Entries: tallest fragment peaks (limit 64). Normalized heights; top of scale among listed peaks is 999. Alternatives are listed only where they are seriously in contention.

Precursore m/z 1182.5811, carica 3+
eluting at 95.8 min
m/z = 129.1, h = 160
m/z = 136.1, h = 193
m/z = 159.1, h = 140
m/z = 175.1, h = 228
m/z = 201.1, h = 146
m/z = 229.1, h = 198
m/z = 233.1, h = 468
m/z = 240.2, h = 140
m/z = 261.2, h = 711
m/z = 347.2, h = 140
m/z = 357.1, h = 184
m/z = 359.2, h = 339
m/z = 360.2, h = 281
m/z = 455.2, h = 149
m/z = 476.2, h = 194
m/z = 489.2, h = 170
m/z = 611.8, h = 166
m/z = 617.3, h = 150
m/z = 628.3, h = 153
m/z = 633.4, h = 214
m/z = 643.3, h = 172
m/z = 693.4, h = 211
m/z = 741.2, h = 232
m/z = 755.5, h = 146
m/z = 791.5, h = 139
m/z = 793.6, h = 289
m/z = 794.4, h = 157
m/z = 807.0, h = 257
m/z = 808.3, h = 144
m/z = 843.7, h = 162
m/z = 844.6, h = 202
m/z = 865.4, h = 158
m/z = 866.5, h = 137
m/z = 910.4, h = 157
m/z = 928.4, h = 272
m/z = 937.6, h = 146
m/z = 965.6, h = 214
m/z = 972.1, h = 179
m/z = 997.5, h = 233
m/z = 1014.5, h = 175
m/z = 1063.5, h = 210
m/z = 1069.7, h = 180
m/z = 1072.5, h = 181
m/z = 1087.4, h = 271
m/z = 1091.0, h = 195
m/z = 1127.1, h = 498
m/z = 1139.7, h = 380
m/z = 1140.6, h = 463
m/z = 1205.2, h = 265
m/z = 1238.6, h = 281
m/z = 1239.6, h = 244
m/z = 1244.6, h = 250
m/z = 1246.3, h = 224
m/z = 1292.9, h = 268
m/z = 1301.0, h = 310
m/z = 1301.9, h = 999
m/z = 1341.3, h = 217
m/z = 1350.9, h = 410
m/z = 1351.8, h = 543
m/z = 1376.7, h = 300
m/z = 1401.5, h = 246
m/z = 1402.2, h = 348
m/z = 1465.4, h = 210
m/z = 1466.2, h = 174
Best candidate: FLVEQGATVNQADNEGWTPLHVAASCGYLDIAR - confident
Formula: C156H237N43O50S
Calculated monoisotopic mass: 3544.7045 Da
Error: +4.8 ppm
Matched intensity: 36%
Bonds covered: 15 of 32
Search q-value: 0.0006
Protein match: Protein phosphatase 1 regulatory subunit 12C (Ppp1r12c, Q3UMT1)
Protein's organism: Mus musculus
Measured neutral mass: 3544.721 Da
Stretches of unproven order: F1-L2, V3-E4, G6-A7, N10-D13, N14-E15, G16-T18, P19-H21, C26-D30, I31-A32
Peak labels: b2 at 261.2 | a2 at 233.1 | y25^2 at 1350.9 | y11 at 1139.7 | y3 at 359.2 | y24^2 at 1301.0 | y15^2 at 793.6 | y12 at 1238.6 | y20^2 at 1087.4 | y26^2 at 1401.5 | y9 at 997.5 | y1 at 175.1 | y18^2 at 965.6 | y28^2 at 1465.4 | y2-NH3 at 229.1 | imm. Y at 136.1 | b18-H2O^2 at 972.1 | b4 at 489.2 | y8 at 910.4 | b5 at 617.3 | imm. W at 159.1

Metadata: Organism: Mus musculus. Digestion enzyme: trypsin. Mass spectrometer Orbitrap Fusion, fragmentation HCD. Fragment m/z values are accurate only to about 0.5.